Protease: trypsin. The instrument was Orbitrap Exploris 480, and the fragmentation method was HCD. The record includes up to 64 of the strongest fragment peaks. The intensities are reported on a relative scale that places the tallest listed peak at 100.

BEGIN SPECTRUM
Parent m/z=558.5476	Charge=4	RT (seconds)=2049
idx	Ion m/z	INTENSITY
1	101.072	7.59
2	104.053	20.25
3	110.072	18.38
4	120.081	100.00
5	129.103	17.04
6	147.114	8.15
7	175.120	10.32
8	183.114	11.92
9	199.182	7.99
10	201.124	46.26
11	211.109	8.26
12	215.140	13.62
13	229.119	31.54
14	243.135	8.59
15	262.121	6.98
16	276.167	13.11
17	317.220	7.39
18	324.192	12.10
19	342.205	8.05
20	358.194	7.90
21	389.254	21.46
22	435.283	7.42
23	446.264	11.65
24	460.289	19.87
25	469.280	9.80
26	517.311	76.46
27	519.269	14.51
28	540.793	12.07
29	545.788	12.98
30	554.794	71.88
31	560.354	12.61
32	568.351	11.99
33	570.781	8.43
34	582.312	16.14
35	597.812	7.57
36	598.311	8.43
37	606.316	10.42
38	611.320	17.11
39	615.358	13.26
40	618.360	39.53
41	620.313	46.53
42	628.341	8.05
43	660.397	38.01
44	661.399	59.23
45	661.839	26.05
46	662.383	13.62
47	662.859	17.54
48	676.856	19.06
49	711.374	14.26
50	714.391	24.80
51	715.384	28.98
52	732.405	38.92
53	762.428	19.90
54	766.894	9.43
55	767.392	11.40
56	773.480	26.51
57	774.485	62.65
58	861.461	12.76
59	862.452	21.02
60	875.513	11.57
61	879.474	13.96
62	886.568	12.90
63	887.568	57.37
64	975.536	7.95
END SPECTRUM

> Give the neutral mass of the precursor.
In daltons, 2230.161, from (m/z − 1.00728) × 4.

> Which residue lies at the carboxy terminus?
R (arginine).

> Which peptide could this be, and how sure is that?
#1 HGGAGKTSLVEAMLFNTGAITR (0.99)

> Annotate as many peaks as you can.
- 120.081: Imm-F
- 517.311: y5
- 554.794: b12++
- 620.313: b13++
- 201.124: internal SL
- 618.360: y6
- 732.405: y7
- 229.119: internal VE
- 715.384: y7-NH3
- 714.391: y7-H2O
- 389.254: y3
- 862.452: y16++
- 104.053: Imm-M
- 460.289: y4
- 676.856: b14++
- 110.072: Imm-H
- 519.269: b11++
- 879.474: y8
- 215.140: internal IT
- 276.167: y2
- 545.788: b12-H2O++
- 861.461: y8-H2O
- 324.192: internal LVE-H2O
- 183.114: internal SL-H2O
- 175.120: y1
- 598.311: y11++ isotope
- 211.109: internal VE-H2O
- 342.205: internal LVE
- 975.536: y9-NH3
- 358.194: y7-NH3++
- 597.812: y11++
- 262.121: internal FN